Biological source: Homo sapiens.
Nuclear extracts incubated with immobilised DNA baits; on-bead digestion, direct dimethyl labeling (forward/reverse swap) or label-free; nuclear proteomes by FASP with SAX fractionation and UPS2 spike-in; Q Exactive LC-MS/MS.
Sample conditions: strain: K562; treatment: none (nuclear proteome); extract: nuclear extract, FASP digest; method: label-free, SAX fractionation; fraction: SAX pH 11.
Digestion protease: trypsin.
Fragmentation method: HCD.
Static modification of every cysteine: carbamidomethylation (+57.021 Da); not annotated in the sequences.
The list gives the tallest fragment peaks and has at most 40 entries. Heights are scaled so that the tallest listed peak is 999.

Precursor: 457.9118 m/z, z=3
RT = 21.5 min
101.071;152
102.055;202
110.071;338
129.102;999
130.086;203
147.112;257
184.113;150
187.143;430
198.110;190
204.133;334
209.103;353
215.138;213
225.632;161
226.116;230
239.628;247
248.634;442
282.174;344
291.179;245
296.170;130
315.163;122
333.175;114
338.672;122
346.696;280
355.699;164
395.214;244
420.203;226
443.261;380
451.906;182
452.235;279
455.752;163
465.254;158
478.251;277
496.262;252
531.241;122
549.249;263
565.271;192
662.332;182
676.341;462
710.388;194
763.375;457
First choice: RTHTITIESEGK 0.80; or RTHTITIQ(deam)SEGK 0.10
Different peptides fit this precursor.
Precursor neutral mass: 1370.714 Da
Assigned peaks (best match):
102.055,Imm-E
110.071,Imm-H
129.102,y1-H2O
130.086,y1-NH3
147.112,y1
187.143,int(TI-CO)
198.110,b3^2
204.133,y2
215.138,int(TI)
239.628,b4-H2O^2
248.634,b4^2
296.170,b5-H2O^2
315.163,y3-H2O
333.175,y3
346.696,b6-H2O^2
355.699,b6^2
395.214,b3
420.203,y4
451.906,precursor-H2O^3
452.235,precursor-NH3^3
478.251,b4-H2O
496.262,b4
531.241,y5-H2O
549.249,y5
662.332,y6
710.388,b6
763.375,y7